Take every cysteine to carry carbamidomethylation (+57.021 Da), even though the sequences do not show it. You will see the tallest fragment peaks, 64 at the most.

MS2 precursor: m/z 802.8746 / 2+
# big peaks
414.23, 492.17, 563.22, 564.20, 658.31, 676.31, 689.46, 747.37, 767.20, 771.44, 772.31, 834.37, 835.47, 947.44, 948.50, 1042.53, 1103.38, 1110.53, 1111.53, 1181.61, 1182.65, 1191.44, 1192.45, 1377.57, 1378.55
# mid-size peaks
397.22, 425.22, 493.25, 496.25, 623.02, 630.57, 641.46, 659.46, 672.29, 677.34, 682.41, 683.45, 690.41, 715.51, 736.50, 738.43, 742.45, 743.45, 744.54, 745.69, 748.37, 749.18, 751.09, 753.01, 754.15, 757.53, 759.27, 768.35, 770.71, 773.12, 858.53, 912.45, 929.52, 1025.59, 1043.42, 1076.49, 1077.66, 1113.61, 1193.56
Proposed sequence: NLWDEISAIADDDK
How sure: 99%
Mods: none | Elemental formula: C69H105N17O27 | Theoretical neutral mass: 1603.7366 Da | Precursor mass error: -1.2 ppm | Matched intensity: 53% | Bonds covered: 9 of 13 | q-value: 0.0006 | Source protein: GH15296p (Scp1, Q8MSI2) | Position in protein: 60-73 | Taxon: Drosophila melanogaster | Order not shown by the fragments: N1-L2, D11-K14
What each peak is:
- 834.37: y8
- 563.22: y5
- 676.31: y6
- 1191.44: y11
- 835.47: y8 isotope
- 747.37: y7
- 1377.57: y12
- 689.46: y12^2
- 771.44: b6
- 414.23: b3
- 1378.55: y12 isotope
- 1192.45: y11 isotope
- 492.17: y4
- 564.20: y5 isotope
- 1042.53: b9
- 947.44: y9
- 658.31: b5
- 748.37: y7 isotope
- 929.52: b8
- 1076.49: y10
- 397.22: b3-NH3
- 1113.61: b10
- 858.53: b7
- 1043.42: b9 isotope
- 677.34: y6 isotope
- 912.45: b8-NH3

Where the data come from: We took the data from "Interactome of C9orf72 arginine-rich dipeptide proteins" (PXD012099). organism=Drosophila melanogaster. Digested with trypsin. Recorded with CID fragmentation (instrument: LTQ Orbitrap Velos). Fragment masses are of low resolution, good to about 0.5 m/z.